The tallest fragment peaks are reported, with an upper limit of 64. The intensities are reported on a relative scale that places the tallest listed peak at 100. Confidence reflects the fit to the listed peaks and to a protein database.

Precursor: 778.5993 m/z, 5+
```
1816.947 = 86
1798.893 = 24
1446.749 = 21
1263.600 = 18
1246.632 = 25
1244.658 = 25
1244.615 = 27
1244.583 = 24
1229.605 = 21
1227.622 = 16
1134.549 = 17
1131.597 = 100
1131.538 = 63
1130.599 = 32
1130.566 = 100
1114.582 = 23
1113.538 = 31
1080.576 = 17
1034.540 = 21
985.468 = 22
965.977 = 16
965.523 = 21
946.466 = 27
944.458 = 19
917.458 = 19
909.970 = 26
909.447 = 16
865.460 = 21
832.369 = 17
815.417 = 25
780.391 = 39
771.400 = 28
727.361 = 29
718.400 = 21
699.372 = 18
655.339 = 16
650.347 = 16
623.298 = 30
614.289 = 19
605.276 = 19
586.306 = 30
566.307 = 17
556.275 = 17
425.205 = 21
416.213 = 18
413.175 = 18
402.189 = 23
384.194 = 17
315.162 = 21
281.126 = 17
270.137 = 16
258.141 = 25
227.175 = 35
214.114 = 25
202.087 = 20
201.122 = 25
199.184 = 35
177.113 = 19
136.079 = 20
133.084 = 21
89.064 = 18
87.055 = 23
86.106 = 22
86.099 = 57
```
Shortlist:
  LLSNTQSAFDQGIALSSNIISAVNSLNPSNNSQEVKK - 60%
Precursor neutral mass: 3887.960 Da
Assigned peaks:
```
1816.947 = 86 (?)
1798.893 = 24 (y17-17)
1446.749 = 21 (?)
1263.600 = 18 (?)
1246.632 = 25 (?)
1244.658 = 25 (?)
1244.615 = 27 (y11)
1244.583 = 24 (b12-18)
1229.605 = 21 (?)
1227.622 = 16 (?)
1134.549 = 17 (?)
1131.597 = 100 (?)
1131.538 = 63 (?)
1130.599 = 32 (?)
1130.566 = 100 (y10)
1114.582 = 23 (?)
1113.538 = 31 (y10-17)
1080.576 = 17 (?)
1034.540 = 21 (?)
985.468 = 22 (?)
965.977 = 16 (?)
965.523 = 21 (?)
946.466 = 27 (?)
944.458 = 19 (b9-18)
917.458 = 19 (?)
909.970 = 26 (?)
909.447 = 16 (?)
865.460 = 21 (?)
832.369 = 17 (?)
815.417 = 25 (b8)
780.391 = 39 (?)
771.400 = 28 (?)
727.361 = 29 (b7-17)
718.400 = 21 (y6)
699.372 = 18 (?)
655.339 = 16 (?)
650.347 = 16 (?)
623.298 = 30 (?)
614.289 = 19 (y11-17^2)
605.276 = 19 (?)
586.306 = 30 (?)
566.307 = 17 (?)
556.275 = 17 (?)
425.205 = 21 (?)
416.213 = 18 (int. LSNT)
413.175 = 18 (int. NPSN)
402.189 = 23 (?)
384.194 = 17 (?)
315.162 = 21 (int. LSN)
281.126 = 17 (?)
270.137 = 16 (?)
258.141 = 25 (int. SAV)
227.175 = 35 (b2)
214.114 = 25 (?)
202.087 = 20 (?)
201.122 = 25 (?)
199.184 = 35 (a2)
177.113 = 19 (?)
136.079 = 20 (?)
133.084 = 21 (?)
89.064 = 18 (?)
87.055 = 23 (imm N)
86.106 = 22 (?)
86.099 = 57 (imm L/I)
```

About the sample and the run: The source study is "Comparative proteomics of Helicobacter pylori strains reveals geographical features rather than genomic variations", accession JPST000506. Recorded for this sample: organism: Helicobacter pylori. Cleavage enzyme: trypsin.